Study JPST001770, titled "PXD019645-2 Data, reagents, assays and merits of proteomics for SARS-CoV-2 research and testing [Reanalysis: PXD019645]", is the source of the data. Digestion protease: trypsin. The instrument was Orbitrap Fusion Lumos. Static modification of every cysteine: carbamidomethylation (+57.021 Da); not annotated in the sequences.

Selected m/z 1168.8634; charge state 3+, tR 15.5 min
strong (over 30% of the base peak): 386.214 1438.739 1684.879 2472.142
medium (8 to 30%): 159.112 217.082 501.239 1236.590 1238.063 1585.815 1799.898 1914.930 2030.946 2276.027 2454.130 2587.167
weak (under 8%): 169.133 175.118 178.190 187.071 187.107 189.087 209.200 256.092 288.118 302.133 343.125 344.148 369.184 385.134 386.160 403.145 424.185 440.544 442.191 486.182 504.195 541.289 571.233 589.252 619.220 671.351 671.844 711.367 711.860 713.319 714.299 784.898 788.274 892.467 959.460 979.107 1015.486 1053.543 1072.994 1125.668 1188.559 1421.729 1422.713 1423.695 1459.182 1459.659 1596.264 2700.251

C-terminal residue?
R, that is, arginine.

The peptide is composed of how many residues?
32 amino acid residues.

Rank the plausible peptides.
{"SVDTGETDIDPVMDDDDVFPPYVLRPDDGGPR": 0.99}

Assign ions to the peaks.
* 2472.142 = y22
* 386.214 = y4
* 1438.739 = y13
* 1684.879 = y15
* 501.239 = y5
* 1799.898 = y16
* 2587.167 = y23
* 2276.027 = y20
* 1914.930 = y17
* 159.112 = a2
* 1585.815 = y14
* 2454.130 = y22-H2O
* 217.082 = DT internal
* 2700.251 = y24
* 1015.486 = y18²⁺
* 187.107 = b2
* 288.118 = TGE internal
* 302.133 = b3
* 1072.994 = y19²⁺
* 403.145 = DTGE internal
* 711.367 = y13-NH3²⁺
* 187.071 = GE internal
* 442.191 = b5-H2O
* 713.319 = y7
* 1421.729 = y13-NH3
* 369.184 = y4-NH3
* 671.351 = y12²⁺
* 175.118 = y1
* 541.289 = y10²⁺
* 589.252 = b6
* 189.087 = DT-CO internal
* 571.233 = b6-H2O
* 784.898 = y14-NH3²⁺
* 385.134 = PDDG internal

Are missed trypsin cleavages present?
The peptide contains none.

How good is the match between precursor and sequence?
A theoretical m/z of 1168.8631 puts the error at +0.3 ppm.

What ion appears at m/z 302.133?
For m/z 302.133, the assignment is b3: the first 3 residues (SVD), charge 1+.